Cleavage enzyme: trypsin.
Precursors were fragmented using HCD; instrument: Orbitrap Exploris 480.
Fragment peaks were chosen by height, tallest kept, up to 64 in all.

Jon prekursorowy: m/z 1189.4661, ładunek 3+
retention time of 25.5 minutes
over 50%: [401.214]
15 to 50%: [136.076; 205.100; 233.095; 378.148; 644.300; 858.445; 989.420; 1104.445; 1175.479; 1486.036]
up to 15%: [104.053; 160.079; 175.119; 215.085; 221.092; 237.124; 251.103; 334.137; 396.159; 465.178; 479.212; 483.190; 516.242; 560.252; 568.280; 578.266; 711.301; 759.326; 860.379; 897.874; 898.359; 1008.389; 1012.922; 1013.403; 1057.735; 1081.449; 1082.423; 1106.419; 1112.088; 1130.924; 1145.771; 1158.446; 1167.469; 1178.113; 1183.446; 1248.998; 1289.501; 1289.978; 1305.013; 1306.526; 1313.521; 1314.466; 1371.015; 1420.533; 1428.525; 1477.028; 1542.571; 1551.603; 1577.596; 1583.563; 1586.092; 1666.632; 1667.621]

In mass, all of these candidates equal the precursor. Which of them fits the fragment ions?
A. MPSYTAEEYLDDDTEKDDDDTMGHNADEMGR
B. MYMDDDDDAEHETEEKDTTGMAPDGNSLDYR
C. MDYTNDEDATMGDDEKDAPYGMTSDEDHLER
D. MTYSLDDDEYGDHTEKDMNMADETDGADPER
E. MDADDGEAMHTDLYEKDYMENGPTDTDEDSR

D
The counts of b and y ions that match are 1 for A, 2 for B, 1 for C, 32 for D and 1 for E.

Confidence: 0.99
Matched peaks: 104.053 = M immonium, 136.076 = Y immonium, 175.119 = y1, 205.100 = a2, 215.085 = b2-H2O, 221.092 = internal YG, 233.095 = b2, 251.103 = internal YS, 378.148 = b3-H2O, 396.159 = b3, 401.214 = y3, 465.178 = b4-H2O, 479.212 = internal YSLD, 483.190 = b4, 516.242 = y4, 578.266 = b5-H2O, 644.300 = y6, 711.301 = b6, 759.326 = y7, 860.379 = y8, 897.874 = y16^2, 989.420 = y9, 1008.389 = b17^2, 1012.922 = y18^2, 1081.449 = y19^2, 1104.445 = y10, 1130.924 = b19^2, 1158.446 = y11-NH3, 1167.469 = y21^2, 1175.479 = y11, 1183.446 = prec-H2O^3, 1248.998 = y22^2, 1289.501 = b22^2, 1305.013 = y23-NH3^2, 1306.526 = y12, 1313.521 = y23^2, 1371.015 = y24^2, 1428.525 = y25^2, 1486.036 = y26^2, 1542.571 = b13, 1551.603 = y14, 1577.596 = y28-NH3^2, 1583.563 = b28^2, 1586.092 = y28^2, 1666.632 = y15, 1667.621 = y29^2